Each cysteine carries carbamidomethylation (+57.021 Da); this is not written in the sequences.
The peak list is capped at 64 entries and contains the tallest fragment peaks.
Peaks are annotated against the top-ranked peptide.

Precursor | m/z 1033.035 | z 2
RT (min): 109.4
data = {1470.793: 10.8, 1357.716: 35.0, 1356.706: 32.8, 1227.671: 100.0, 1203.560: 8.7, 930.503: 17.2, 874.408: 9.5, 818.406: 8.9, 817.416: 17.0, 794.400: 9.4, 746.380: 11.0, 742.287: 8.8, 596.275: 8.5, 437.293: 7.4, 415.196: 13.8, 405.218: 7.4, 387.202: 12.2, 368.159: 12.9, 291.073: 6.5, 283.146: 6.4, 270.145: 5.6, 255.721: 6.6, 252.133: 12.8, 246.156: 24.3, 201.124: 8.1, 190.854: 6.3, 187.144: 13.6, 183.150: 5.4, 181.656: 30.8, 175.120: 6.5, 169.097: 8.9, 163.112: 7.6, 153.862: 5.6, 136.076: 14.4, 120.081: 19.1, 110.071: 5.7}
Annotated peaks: 175.120 (y1 +R) | 246.156 (y2 +A) | 746.380 (y7) | 817.416 (y8 +A) | 930.503 (y9 +I) | 1227.671 (y12 +PTV) | 1356.706 (y13 +E) | 596.275 (b5) | 415.196 (b4-H2O) | 201.124 (a2) | 368.159 (internal-GFY) | 120.081 (Imm-F) | 136.076 (Imm-Y) | 1357.716 (y13 iso1)
Shortlist: {"EVGFYIEPTVIAGLTNDAR": "probable, 90%"}
PTMs: none
Calculated monoisotopic mass: 2064.0528 Da
Matched intensity: 61%
Cleavages seen: 8 of 18
Protein's organism: Mycobacterium tuberculosis
Residues the ladder does not order: E1-Y5, P8-V10, G13-D17

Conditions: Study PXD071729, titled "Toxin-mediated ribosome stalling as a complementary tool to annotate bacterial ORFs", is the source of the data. The sample analysed here came from Mycobacterium tuberculosis H37Rv. enzyme=trypsin. MS used: Orbitrap Eclipse.